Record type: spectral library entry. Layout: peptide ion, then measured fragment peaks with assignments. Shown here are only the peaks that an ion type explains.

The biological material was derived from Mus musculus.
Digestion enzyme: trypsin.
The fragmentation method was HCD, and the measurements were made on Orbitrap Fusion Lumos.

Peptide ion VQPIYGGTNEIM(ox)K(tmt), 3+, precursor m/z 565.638
    MZ = 136.076 | intensity = 11 | id = imm Y
    MZ = 198.087 | intensity = 3 | id = int(GGT-H2O)
    MZ = 200.139 | intensity = 2 | id = a2
    MZ = 211.108 | intensity = 20 | id = b2-NH3
    MZ = 216.098 | intensity = 5 | id = int(GGT)
    MZ = 228.134 | intensity = 29 | id = b2
    MZ = 230.160 | intensity = 11 | id = y2-CH4SO^2+
    MZ = 230.170 | intensity = 17 | id = intact tag
    MZ = 262.159 | intensity = 3 | id = y2^2+
    MZ = 278.114 | intensity = 4 | id = int(YGG)
    MZ = 286.702 | intensity = 3 | id = y3-CH4SO^2+
    MZ = 318.701 | intensity = 4 | id = y3^2+
    MZ = 325.187 | intensity = 4 | id = b3
    MZ = 345.141 | intensity = 2 | id = int(TNE)
    MZ = 357.177 | intensity = 2 | id = int(NEI)
    MZ = 374.208 | intensity = 9 | id = int(PIY)
    MZ = 376.276 | intensity = 48 | id = y1
    MZ = 379.161 | intensity = 2 | id = int(YGGT)
    MZ = 431.229 | intensity = 4 | id = int(PIYG)
    MZ = 459.313 | intensity = 100 | id = y2-CH4SO
    MZ = 488.251 | intensity = 3 | id = int(PIYGG)
    MZ = 523.312 | intensity = 70 | id = y2
    MZ = 572.397 | intensity = 31 | id = y3-CH4SO
    MZ = 589.298 | intensity = 4 | id = int(PIYGGT)
    MZ = 636.395 | intensity = 16 | id = y3
    MZ = 701.440 | intensity = 10 | id = y4-CH4SO
    MZ = 747.427 | intensity = 4 | id = y4-H2O
    MZ = 765.439 | intensity = 6 | id = y4
    MZ = 815.483 | intensity = 10 | id = y5-CH4SO
    MZ = 879.480 | intensity = 3 | id = y5
    MZ = 916.529 | intensity = 5 | id = y6-CH4SO
    MZ = 973.551 | intensity = 6 | id = y7-CH4SO
    MZ = 1030.573 | intensity = 17 | id = y8-CH4SO
    MZ = 1037.549 | intensity = 2 | id = y7
    MZ = 1094.571 | intensity = 5 | id = y8
    MZ = 1193.636 | intensity = 17 | id = y9-CH4SO
    MZ = 1257.633 | intensity = 5 | id = y9
Assignment confidence: near certain

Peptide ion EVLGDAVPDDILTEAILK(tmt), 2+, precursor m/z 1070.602
    MZ = 201.123 | intensity = 40 | id = a2
    MZ = 229.118 | intensity = 37 | id = b2
    MZ = 230.170 | intensity = 43 | id = intact tag
    MZ = 244.092 | intensity = 23 | id = int(GDA)
    MZ = 286.140 | intensity = 62 | id = int(LGD)
    MZ = 302.134 | intensity = 6 | id = int(TEA)
    MZ = 312.155 | intensity = 7 | id = int(VPD)
    MZ = 324.192 | intensity = 19 | id = b3-H2O
    MZ = 328.114 | intensity = 53 | id = int(PDD)
    MZ = 342.202 | intensity = 7 | id = b3
    MZ = 343.161 | intensity = 12 | id = int(GDAV)
    MZ = 357.177 | intensity = 23 | id = int(LGDA)
    MZ = 376.276 | intensity = 100 | id = y1
    MZ = 381.213 | intensity = 6 | id = b4-H2O
    MZ = 385.207 | intensity = 8 | id = int(VLGD)
    MZ = 415.218 | intensity = 8 | id = int(LTEA)
    MZ = 427.182 | intensity = 8 | id = int(VPDD)
    MZ = 441.198 | intensity = 38 | id = int(PDDI)
    MZ = 489.360 | intensity = 80 | id = y2
    MZ = 496.240 | intensity = 22 | id = b5-H2O
    MZ = 514.250 | intensity = 6 | id = b5
    MZ = 554.282 | intensity = 18 | id = int(PDDIL)
    MZ = 557.292 | intensity = 10 | id = a6
    MZ = 567.277 | intensity = 11 | id = b6-H2O
    MZ = 585.287 | intensity = 16 | id = b6
    MZ = 602.444 | intensity = 30 | id = y3
    MZ = 655.329 | intensity = 7 | id = int(PDDILT)
    MZ = 673.481 | intensity = 47 | id = y4
    MZ = 802.523 | intensity = 31 | id = y5
    MZ = 903.570 | intensity = 45 | id = y6
    MZ = 1016.655 | intensity = 31 | id = y7
    MZ = 1129.738 | intensity = 11 | id = y8
    MZ = 1130.743 | intensity = 13 | id = y8 isotope
    MZ = 1244.765 | intensity = 12 | id = y9
    MZ = 1245.768 | intensity = 13 | id = y9 isotope
    MZ = 1456.845 | intensity = 83 | id = y11
Assignment confidence: near certain

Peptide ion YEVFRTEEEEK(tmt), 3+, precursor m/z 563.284
    MZ = 120.081 | intensity = 6 | id = imm F
    MZ = 136.076 | intensity = 100 | id = imm Y
    MZ = 213.087 | intensity = 1 | id = int(TE-H2O)
    MZ = 230.170 | intensity = 13 | id = intact tag
    MZ = 231.097 | intensity = 2 | id = int(TE)
    MZ = 244.157 | intensity = 1 | id = y2-H2O^2+
    MZ = 265.118 | intensity = 39 | id = a2
    MZ = 293.113 | intensity = 16 | id = b2
    MZ = 304.177 | intensity = 1 | id = int(FR)
    MZ = 376.276 | intensity = 19 | id = y1
    MZ = 403.245 | intensity = 3 | id = int(VFR)
    MZ = 487.308 | intensity = 3 | id = y2-H2O
    MZ = 505.318 | intensity = 14 | id = y2
    MZ = 532.288 | intensity = 1 | id = int(EVFR)
    MZ = 566.791 | intensity = 2 | id = y7-NH3^2+
    MZ = 575.301 | intensity = 3 | id = y7^2+
    MZ = 616.350 | intensity = 2 | id = y3-H2O
    MZ = 634.361 | intensity = 9 | id = y3
    MZ = 639.830 | intensity = 1 | id = y8-H2O^2+
    MZ = 648.835 | intensity = 10 | id = y8^2+
    MZ = 689.365 | intensity = 2 | id = y9-H2O^2+
    MZ = 698.370 | intensity = 24 | id = y9^2+
    MZ = 753.885 | intensity = 3 | id = y10-H2O^2+
    MZ = 762.891 | intensity = 7 | id = y10^2+
    MZ = 874.428 | intensity = 2 | id = y5-H2O
    MZ = 975.480 | intensity = 2 | id = y6-H2O
    MZ = 993.488 | intensity = 9 | id = y6
    MZ = 994.495 | intensity = 10 | id = y6 isotope
    MZ = 1026.490 | intensity = 1 | id = a8
    MZ = 1054.486 | intensity = 1 | id = b8
    MZ = 1132.566 | intensity = 1 | id = y7-NH3
Assignment confidence: near certain

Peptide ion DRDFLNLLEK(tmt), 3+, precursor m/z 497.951
    MZ = 120.081 | intensity = 10 | id = imm F
    MZ = 230.170 | intensity = 23 | id = intact tag
    MZ = 243.134 | intensity = 2 | id = int(LE)
    MZ = 244.158 | intensity = 2 | id = y2-H2O^2+
    MZ = 255.109 | intensity = 4 | id = b2-NH3
    MZ = 370.136 | intensity = 6 | id = b3-NH3
    MZ = 376.276 | intensity = 59 | id = y1
    MZ = 387.162 | intensity = 11 | id = b3
    MZ = 487.308 | intensity = 14 | id = y2-H2O
    MZ = 505.318 | intensity = 100 | id = y2
    MZ = 506.236 | intensity = 5 | id = a4
    MZ = 517.204 | intensity = 5 | id = b4-NH3
    MZ = 534.231 | intensity = 27 | id = b4
    MZ = 618.402 | intensity = 32 | id = y3
    MZ = 619.320 | intensity = 11 | id = a5
    MZ = 647.315 | intensity = 19 | id = b5
    MZ = 731.490 | intensity = 2 | id = y4
    MZ = 733.362 | intensity = 15 | id = a6
    MZ = 744.333 | intensity = 5 | id = b6-NH3
    MZ = 761.357 | intensity = 89 | id = b6
    MZ = 846.447 | intensity = 42 | id = a7
    MZ = 857.416 | intensity = 3 | id = b7-NH3
    MZ = 874.442 | intensity = 18 | id = b7
Assignment confidence: near certain

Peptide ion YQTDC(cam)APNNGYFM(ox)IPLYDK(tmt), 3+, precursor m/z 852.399
    MZ = 120.081 | intensity = 25 | id = imm F
    MZ = 133.043 | intensity = 3 | id = imm C(cam)
    MZ = 136.075 | intensity = 44 | id = imm Y
    MZ = 183.149 | intensity = 24 | id = int(IP-CO)
    MZ = 211.144 | intensity = 12 | id = int(IP)
    MZ = 212.103 | intensity = 7 | id = int(PN)
    MZ = 217.082 | intensity = 2 | id = int(TD)
    MZ = 230.170 | intensity = 38 | id = intact tag
    MZ = 275.102 | intensity = 5 | id = b2-NH3
    MZ = 292.129 | intensity = 13 | id = b2
    MZ = 295.110 | intensity = 5 | id = int(FM(ox))
    MZ = 326.146 | intensity = 5 | id = int(PNN)
    MZ = 335.135 | intensity = 2 | id = int(NGY)
    MZ = 376.276 | intensity = 73 | id = y1
    MZ = 383.168 | intensity = 6 | id = int(PNNG)
    MZ = 393.176 | intensity = 3 | id = b3
    MZ = 432.755 | intensity = 4 | id = y5^2+
    MZ = 448.149 | intensity = 4 | id = int(TDC(cam)A)
    MZ = 491.303 | intensity = 24 | id = y2
    MZ = 508.203 | intensity = 3 | id = b4
    MZ = 546.230 | intensity = 4 | id = int(PNNGY)
    MZ = 654.366 | intensity = 57 | id = y3
    MZ = 721.260 | intensity = 3 | id = b6-H2O
    MZ = 739.272 | intensity = 6 | id = b6
    MZ = 767.449 | intensity = 22 | id = y4
    MZ = 846.491 | intensity = 2 | id = y5-H2O
    MZ = 864.502 | intensity = 100 | id = y5
    MZ = 977.586 | intensity = 6 | id = y6
    MZ = 1060.620 | intensity = 3 | id = y7-CH4SO
    MZ = 1104.413 | intensity = 5 | id = b10-NH3
    MZ = 1121.431 | intensity = 4 | id = b10
    MZ = 1267.468 | intensity = 3 | id = b11-NH3
Assignment confidence: near certain

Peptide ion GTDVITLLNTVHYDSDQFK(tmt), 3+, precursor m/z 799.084
    MZ = 120.081 | intensity = 32 | id = imm F
    MZ = 141.066 | intensity = 41 | id = b2-H2O
    MZ = 159.076 | intensity = 9 | id = b2
    MZ = 187.108 | intensity = 31 | id = int(DV-CO)
    MZ = 187.144 | intensity = 23 | id = int(IT-CO)
    MZ = 197.128 | intensity = 10 | id = int(IT-H2O)
    MZ = 198.088 | intensity = 7 | id = int(NT-H2O)
    MZ = 215.103 | intensity = 9 | id = int(DV)
    MZ = 215.139 | intensity = 23 | id = int(IT)
    MZ = 216.098 | intensity = 9 | id = int(NT)
    MZ = 227.176 | intensity = 7 | id = int(LL)
    MZ = 228.134 | intensity = 13 | id = int(LN)
    MZ = 230.170 | intensity = 33 | id = intact tag
    MZ = 256.093 | intensity = 93 | id = b3-H2O
    MZ = 273.135 | intensity = 14 | id = int(HY-CO)
    MZ = 274.104 | intensity = 72 | id = b3
    MZ = 301.130 | intensity = 15 | id = int(HY)
    MZ = 310.213 | intensity = 16 | id = int(ITL-H2O)
    MZ = 311.172 | intensity = 20 | id = int(LNT-H2O)
    MZ = 328.224 | intensity = 7 | id = int(ITL)
    MZ = 329.182 | intensity = 10 | id = int(LNT)
    MZ = 338.182 | intensity = 8 | id = int(TVH)
    MZ = 345.177 | intensity = 44 | id = a4
    MZ = 373.172 | intensity = 27 | id = b4
    MZ = 376.276 | intensity = 64 | id = y1
    MZ = 416.157 | intensity = 8 | id = int(HYD)
    MZ = 428.251 | intensity = 6 | id = int(LNTV)
    MZ = 442.266 | intensity = 6 | id = int(TLLN)
    MZ = 523.344 | intensity = 35 | id = y2
    MZ = 569.293 | intensity = 7 | id = b6-H2O
    MZ = 634.377 | intensity = 25 | id = y3-NH3
    MZ = 634.809 | intensity = 32 | id = y8^2+
    MZ = 651.403 | intensity = 54 | id = y3
    MZ = 766.431 | intensity = 21 | id = y4
    MZ = 783.381 | intensity = 7 | id = y11-NH3^2+
    MZ = 853.462 | intensity = 46 | id = y5
    MZ = 950.480 | intensity = 7 | id = y6-H2O
    MZ = 955.496 | intensity = 8 | id = y14^2+
    MZ = 955.996 | intensity = 13 | id = y14^2+ isotope
    MZ = 968.488 | intensity = 73 | id = y6
    MZ = 1131.552 | intensity = 100 | id = y7
    MZ = 1268.611 | intensity = 71 | id = y8
    MZ = 1269.613 | intensity = 79 | id = y8 isotope
    MZ = 1367.677 | intensity = 14 | id = y9
Assignment confidence: near certain